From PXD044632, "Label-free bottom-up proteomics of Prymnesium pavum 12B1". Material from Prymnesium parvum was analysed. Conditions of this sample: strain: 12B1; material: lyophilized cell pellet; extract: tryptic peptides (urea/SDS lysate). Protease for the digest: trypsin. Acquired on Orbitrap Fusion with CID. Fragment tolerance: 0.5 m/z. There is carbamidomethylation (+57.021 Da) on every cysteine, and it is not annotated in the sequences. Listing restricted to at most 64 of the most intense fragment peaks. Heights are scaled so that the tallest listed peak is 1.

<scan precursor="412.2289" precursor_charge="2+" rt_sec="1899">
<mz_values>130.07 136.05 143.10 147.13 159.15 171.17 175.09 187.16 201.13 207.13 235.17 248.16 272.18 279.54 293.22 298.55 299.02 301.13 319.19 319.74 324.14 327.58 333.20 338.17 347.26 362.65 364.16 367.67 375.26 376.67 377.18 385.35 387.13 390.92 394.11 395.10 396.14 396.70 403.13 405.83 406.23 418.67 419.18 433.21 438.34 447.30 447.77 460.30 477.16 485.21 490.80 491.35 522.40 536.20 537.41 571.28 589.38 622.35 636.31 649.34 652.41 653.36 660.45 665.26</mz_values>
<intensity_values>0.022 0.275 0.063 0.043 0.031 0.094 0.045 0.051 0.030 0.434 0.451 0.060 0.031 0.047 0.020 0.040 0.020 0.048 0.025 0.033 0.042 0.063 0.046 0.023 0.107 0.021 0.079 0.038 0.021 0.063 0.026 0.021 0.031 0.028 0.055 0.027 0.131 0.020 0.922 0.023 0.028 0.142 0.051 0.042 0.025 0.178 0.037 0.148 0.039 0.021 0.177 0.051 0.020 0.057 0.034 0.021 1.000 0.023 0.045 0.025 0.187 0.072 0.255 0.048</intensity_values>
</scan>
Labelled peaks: y1-NH3 at 130.07; y1 at 147.13; a2 at 207.13; b2 at 235.17; y2 at 248.16; y3 at 347.26; b3 at 364.16; precursor-H2O++ at 403.13; y4 at 460.30; b4 at 477.16; y5 at 589.38; y6 at 660.45
Assignment: YAEIVTK (0.99)
Precursor error: -6.6 ppm; Matched intensity: 56%; From protein: Nicotinamide phosphoribosyltransferase (AB1Y20_014084, A0AB34IIR9); Residues: 734-740; Taxon: Prymnesium parvum; Precursor neutral mass: 822.443 Da; Residues whose order the peaks leave open: none